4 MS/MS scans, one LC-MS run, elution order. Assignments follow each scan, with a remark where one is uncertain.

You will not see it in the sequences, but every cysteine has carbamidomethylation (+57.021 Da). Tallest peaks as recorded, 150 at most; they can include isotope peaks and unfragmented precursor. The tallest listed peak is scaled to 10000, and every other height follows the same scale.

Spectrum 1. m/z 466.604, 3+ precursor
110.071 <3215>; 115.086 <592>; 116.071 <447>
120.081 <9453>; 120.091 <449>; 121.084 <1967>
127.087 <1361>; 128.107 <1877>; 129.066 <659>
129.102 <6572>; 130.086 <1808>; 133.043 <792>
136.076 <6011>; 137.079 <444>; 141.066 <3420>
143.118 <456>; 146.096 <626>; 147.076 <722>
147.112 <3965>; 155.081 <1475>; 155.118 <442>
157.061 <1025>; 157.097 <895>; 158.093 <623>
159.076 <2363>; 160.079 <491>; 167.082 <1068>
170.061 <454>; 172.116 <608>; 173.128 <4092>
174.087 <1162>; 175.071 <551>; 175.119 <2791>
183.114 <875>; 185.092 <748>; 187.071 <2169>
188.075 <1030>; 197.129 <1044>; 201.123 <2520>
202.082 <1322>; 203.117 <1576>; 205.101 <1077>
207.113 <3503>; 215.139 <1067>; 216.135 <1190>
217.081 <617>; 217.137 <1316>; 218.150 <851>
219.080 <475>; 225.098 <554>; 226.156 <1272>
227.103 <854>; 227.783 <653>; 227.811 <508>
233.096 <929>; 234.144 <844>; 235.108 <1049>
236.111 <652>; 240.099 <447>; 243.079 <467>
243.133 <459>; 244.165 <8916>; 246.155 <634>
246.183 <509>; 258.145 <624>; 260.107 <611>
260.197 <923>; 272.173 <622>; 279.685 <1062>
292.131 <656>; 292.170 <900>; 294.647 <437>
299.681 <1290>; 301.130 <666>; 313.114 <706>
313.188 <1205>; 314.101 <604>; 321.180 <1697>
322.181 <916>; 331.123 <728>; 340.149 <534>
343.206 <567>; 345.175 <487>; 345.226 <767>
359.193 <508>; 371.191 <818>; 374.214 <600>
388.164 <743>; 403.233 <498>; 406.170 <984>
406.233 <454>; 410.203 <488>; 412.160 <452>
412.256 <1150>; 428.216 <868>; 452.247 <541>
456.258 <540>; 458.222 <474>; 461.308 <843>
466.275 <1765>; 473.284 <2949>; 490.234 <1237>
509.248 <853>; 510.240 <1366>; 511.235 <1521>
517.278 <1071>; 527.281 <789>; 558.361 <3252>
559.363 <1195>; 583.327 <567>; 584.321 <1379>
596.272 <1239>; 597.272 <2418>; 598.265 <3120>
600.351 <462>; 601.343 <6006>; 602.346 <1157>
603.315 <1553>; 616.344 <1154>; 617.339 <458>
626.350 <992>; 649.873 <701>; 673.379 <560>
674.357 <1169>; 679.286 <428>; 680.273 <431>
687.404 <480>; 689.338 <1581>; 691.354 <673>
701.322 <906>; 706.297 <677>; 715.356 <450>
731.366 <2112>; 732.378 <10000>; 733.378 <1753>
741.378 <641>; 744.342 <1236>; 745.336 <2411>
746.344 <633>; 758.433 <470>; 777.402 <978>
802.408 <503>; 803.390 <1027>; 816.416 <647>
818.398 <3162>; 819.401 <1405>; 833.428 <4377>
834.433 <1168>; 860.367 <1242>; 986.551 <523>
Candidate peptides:
* VPSKDVVDPSKVK (strong, 90%)
Monoisotopic mass: 1396.7926 Da
Protein: Filamin-B (Flnb, Q80X90)
Protein positions: 1413-1425
Protein's organism: Mus musculus
Neutral mass: 1396.790 Da
Stretches of unproven order: S3-K4, S10-K11
Peak identities: y1-H2O 129.102 | y11^2 601.343 | y1 147.112 | y5 558.361 | y1-NH3 130.086 | y5 iso1 559.363 | b4 412.256 | y5^2 279.685 | b2 197.129 | b6 626.350 | y4 461.308 | b5 527.281 | y12^2 649.873 | y6 673.379 | y9 986.551 | y2 246.183 | b12-H2O^2 617.339
Further peaks fit a co-eluting peptide: VTMQQVAR (2+, m/z 466.75): y1 175.119 | b2 201.123 | y2 246.155 | y3 345.226 | y4 473.284 | y6 732.378 | y7 833.428

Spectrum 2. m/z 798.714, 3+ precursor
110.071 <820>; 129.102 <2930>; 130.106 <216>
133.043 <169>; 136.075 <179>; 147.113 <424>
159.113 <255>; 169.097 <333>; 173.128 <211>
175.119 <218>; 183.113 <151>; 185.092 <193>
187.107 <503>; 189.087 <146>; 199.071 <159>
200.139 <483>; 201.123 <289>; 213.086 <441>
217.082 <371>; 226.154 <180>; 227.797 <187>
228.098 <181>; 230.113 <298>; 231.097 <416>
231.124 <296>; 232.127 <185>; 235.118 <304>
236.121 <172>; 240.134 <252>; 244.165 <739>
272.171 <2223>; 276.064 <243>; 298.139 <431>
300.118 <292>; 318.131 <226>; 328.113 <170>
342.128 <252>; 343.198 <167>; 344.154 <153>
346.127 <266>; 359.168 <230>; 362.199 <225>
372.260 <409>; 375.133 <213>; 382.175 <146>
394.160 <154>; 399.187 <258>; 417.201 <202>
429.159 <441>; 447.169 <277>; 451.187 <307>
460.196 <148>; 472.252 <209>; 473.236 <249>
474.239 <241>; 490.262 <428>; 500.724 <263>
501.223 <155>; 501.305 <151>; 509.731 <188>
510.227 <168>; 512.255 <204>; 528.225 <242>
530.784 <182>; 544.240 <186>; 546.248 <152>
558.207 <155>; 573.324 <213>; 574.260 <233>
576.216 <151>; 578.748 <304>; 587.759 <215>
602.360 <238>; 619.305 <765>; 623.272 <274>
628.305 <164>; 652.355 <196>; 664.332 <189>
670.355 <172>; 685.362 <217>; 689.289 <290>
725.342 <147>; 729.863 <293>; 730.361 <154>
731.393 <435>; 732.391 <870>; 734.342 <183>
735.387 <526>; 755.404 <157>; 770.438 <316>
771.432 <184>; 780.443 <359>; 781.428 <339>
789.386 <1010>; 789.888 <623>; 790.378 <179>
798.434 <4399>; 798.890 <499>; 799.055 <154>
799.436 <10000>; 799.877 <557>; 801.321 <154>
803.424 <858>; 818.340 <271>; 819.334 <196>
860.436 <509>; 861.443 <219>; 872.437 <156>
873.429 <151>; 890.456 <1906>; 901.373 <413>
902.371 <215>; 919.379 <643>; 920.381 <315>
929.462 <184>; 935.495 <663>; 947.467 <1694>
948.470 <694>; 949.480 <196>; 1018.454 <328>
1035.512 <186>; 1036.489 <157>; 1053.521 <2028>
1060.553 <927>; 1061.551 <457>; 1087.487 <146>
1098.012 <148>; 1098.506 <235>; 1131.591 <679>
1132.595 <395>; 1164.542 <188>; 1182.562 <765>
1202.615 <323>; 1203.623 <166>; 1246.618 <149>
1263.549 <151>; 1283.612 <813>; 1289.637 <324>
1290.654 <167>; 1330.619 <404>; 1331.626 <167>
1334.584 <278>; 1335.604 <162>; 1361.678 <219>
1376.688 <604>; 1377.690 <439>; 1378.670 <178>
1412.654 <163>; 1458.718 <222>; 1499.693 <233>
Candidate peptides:
* AKCDVDETVSSAALSEETEKPK (very strong, 99%)
Monoisotopic mass: 2393.1268 Da
Protein: B-TFIID TATA-box binding protein associated factor 1 (Btaf1, E9QAE3)
Protein positions: 1539-1560
Protein's organism: Mus musculus
Neutral mass: 2393.120 Da
Stretches of unproven order: A1-K2, C3-V5
Peak identities: y1-H2O 129.102 | y8 947.467 | y9 1060.553 | y2 244.165 | y8 iso1 948.470 | y10 1131.591 | b8 919.379 | y13 1376.688 | y7 860.436 | b2 200.139 | y9 iso1 1061.551 | y13 iso1 1377.690 | y6 731.393 | y1 147.113 | b8-H2O 901.373 | y3 372.260 | y10 iso1 1132.595 | b9 1018.454 | y12 1289.637 | y11 1202.615 | b8 iso1 920.381 | b8-H2O^2 451.187 | int(SAA) 230.113 | y14-NH3^2 729.863 | b6 689.289 | b13 1334.584 | int(SEET) 447.169 | b12-H2O^2 623.272 | b7 818.340 | int(DET) 346.127 | b9-H2O^2 500.724 | y5 602.360 | y20^2 iso1 1098.506 | b5 574.260 | y14-NH3 1458.718 | y7 iso1 861.443 | y1-H2O iso1 130.106 | b8-H2O iso1 902.371 | b11-H2O^2 587.759 | int(CDV) 375.133 | int(ETVS) 417.201 | y8 iso2 949.480 | b9^2 509.731 | b10-H2O^2 544.240 | y8-H2O 929.462 | y9^2 530.784 | y2-H2O 226.154 | int(DET-H2O) 328.113 | immonium C(cam) 133.043 | b9^2 iso1 510.227 | int(SAAL) 343.198 | y11 iso1 1203.623 | b9-H2O^2 iso1 501.223 | y14-NH3^2 iso1 730.361 | b7-NH3 801.321 | b2-NH3 183.113 | y4 501.305 | b12 1263.549 | y20^2 1098.012 | b8^2 460.196 | b10-H2O 1087.487

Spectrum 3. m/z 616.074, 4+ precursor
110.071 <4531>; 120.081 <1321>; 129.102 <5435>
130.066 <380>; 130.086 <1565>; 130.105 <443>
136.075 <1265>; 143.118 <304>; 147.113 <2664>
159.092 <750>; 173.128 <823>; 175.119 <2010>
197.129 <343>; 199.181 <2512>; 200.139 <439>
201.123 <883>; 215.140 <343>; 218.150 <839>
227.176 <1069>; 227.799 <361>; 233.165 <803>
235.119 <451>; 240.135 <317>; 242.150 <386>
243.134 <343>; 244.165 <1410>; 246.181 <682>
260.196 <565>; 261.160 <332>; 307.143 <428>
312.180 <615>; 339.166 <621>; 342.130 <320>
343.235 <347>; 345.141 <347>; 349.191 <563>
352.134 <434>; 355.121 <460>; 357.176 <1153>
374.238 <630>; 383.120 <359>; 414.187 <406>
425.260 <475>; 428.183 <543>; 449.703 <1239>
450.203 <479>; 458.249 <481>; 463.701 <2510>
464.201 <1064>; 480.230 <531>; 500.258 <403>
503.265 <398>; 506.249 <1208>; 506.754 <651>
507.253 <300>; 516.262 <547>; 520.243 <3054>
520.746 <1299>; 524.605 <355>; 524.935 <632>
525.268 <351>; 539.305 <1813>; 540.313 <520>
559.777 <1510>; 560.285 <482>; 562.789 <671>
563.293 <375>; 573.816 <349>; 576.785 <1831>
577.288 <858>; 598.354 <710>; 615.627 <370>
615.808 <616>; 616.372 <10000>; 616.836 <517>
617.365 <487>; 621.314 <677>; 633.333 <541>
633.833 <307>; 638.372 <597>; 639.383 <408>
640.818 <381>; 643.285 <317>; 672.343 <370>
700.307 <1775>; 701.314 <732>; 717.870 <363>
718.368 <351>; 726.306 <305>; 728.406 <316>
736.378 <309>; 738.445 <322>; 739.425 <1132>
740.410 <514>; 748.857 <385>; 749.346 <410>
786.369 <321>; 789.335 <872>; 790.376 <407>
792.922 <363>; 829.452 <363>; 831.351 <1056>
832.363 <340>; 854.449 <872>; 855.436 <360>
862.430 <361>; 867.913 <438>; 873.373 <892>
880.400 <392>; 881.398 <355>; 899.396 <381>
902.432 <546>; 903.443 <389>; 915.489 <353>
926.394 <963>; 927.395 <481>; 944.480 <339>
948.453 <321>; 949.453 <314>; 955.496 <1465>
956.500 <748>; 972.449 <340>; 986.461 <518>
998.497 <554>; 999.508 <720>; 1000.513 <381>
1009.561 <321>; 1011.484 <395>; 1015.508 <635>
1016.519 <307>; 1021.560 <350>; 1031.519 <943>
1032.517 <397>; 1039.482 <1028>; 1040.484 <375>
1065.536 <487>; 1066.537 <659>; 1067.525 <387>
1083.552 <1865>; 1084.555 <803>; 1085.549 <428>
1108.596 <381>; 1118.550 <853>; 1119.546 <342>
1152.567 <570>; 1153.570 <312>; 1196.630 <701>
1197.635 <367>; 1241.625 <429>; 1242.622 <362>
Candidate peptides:
* ILATEDRSEHLIQTDTVNLHR (very strong, 99%)
Monoisotopic mass: 2460.2721 Da
Protein: Ras-related protein Rab-9A (Rab9a, Q9R0M6)
Protein positions: 172-192
Protein's organism: Mus musculus
Neutral mass: 2460.267 Da
Stretches of unproven order: A3-E9
Peak identities: immonium H 110.071 | a2 199.181 | y1 175.119 | y9 1083.552 | b10^2 576.785 | y4 539.305 | y8 955.496 | y6 739.425 | b2 227.176 | y7 854.449 | b10^2 iso1 577.288 | y9 iso1 1084.555 | y8 iso1 956.500 | y10 1196.630 | y9-NH3 1066.537 | b9 1015.508 | y2 312.180 | y5 638.372 | b10 1152.567 | b11^2 633.333 | y4 iso1 540.313 | y9-H2O 1065.536 | y3 425.260 | y9 iso2 1085.549 | y10 iso1 1197.635 | int(QTD) 345.141 | b10 iso1 1153.570 | b9 iso1 1016.519 | b11^2 iso1 633.833

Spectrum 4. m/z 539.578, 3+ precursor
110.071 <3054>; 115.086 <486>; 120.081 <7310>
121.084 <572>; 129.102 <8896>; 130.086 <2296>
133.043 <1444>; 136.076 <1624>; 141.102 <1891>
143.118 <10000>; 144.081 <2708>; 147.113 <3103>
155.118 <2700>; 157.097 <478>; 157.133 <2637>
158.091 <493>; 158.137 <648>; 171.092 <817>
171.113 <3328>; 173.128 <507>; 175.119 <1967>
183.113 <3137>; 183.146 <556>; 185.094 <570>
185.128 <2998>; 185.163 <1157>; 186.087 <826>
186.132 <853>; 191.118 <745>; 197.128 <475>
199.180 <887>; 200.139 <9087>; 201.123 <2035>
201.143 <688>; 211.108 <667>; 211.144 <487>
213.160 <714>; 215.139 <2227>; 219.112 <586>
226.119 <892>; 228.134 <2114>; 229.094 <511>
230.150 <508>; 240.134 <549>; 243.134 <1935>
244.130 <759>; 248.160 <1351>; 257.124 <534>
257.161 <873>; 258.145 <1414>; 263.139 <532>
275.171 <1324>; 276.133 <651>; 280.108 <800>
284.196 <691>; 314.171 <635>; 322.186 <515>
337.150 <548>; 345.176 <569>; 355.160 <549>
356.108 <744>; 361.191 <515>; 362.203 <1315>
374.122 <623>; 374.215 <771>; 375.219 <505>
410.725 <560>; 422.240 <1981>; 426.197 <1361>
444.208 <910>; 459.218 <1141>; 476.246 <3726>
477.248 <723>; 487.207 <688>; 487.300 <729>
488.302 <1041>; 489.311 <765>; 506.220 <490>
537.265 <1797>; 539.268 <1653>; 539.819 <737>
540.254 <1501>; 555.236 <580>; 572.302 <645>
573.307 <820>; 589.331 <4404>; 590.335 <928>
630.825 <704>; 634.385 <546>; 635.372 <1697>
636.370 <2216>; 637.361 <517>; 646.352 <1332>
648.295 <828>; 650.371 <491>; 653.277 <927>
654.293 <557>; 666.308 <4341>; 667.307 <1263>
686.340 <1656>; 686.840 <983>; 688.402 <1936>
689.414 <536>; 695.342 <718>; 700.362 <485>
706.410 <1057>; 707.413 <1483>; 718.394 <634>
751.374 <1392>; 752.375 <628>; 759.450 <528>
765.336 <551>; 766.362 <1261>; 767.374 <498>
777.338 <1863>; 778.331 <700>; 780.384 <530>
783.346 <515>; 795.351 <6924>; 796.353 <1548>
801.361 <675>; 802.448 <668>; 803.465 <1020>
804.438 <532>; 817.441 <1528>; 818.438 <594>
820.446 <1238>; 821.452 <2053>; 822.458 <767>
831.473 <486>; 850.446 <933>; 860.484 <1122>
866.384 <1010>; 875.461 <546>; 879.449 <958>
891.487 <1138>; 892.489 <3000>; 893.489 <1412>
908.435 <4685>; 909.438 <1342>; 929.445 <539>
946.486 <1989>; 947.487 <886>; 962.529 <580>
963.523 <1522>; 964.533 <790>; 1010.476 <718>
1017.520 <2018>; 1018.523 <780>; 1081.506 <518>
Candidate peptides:
* EVCFACVDGKEFR (weak, 45%)
Neutral mass: 1615.712 Da
Peak identities: immonium F 120.081 | a2 201.123 | y1 175.119 | immonium C(cam) 133.043 | y6 751.374 | y7 850.446 | y3^2 226.119 | y8 1010.476 | b2-H2O 211.108 | y6 iso1 752.375 | immonium F iso1 121.084 | y9 1081.506 | y2 322.186 | y1-NH3 158.091
Further peaks fit a co-eluting peptide: GLLEEDFQK (2+, m/z 539.77): y1 147.113 | b2 171.113 | y2 275.171 | b3 284.196 | y3 422.240 | y4 537.265 | y5 666.308 | y6 795.351 | y7 908.435

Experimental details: The sample derives from Mus musculus. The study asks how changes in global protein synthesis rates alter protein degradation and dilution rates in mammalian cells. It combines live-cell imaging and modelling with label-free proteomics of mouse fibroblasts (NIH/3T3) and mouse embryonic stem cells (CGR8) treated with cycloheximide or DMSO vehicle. Digested with trypsin. Instrument used: Orbitrap Exploris 480. Fragmentation used: HCD.